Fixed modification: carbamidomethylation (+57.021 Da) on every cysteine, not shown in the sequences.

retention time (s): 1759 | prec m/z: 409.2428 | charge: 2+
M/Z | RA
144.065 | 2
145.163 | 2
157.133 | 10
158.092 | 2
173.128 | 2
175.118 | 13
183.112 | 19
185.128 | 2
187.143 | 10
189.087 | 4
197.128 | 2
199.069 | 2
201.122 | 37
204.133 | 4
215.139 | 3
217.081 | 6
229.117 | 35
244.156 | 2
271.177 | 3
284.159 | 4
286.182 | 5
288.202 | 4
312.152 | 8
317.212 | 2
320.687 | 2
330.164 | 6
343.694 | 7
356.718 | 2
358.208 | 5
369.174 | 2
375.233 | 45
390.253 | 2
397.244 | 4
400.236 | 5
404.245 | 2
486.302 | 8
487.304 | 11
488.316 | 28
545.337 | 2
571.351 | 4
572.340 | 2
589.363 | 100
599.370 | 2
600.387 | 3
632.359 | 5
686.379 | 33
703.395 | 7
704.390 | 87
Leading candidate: LDTLSIR
Certainty: fairly high, 95%
Runners-up: IDTLSIR (very low, 5%)
Mass alone cannot separate the I and L versions.
Mods: none | Chemical formula: C35H64N10O12 | Explained intensity: 82% | Bond coverage: 6 of 6 | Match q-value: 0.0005 | Stretches of unproven order: none
Annotation (first sequence): {"y1-NH3": 158.092, "y1": 175.118, "internal TL-CO": 187.143, "internal DT-CO": 189.087, "internal TL-H2O": 197.128, "internal DT-H2O": 199.069, "a2": 201.122, "internal TL": 215.139, "internal DT": 217.081, "b2": 229.117, "y2-NH3": 271.177, "y5-H2O 2+": 286.182, "y2": 288.202, "b3-H2O": 312.152, "b3": 330.164, "y6-H2O 2+": 343.694, "y3-NH3": 358.208, "y3": 375.233, "p-H2O 2+": 400.236, "y4": 488.316, "y5-H2O": 571.351, "y5-NH3": 572.340, "y5": 589.363, "y6-H2O": 686.379, "y6": 704.390}

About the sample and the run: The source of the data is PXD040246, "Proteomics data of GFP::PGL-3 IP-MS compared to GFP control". Organism of origin: Caenorhabditis elegans. Sample details: material: embryos; treatment: heat stress (26 °C); extract: GFP-Trap immunoprecipitation. Proteins were digested with trypsin. Spectra were recorded on Orbitrap Exploris 480 using HCD fragmentation.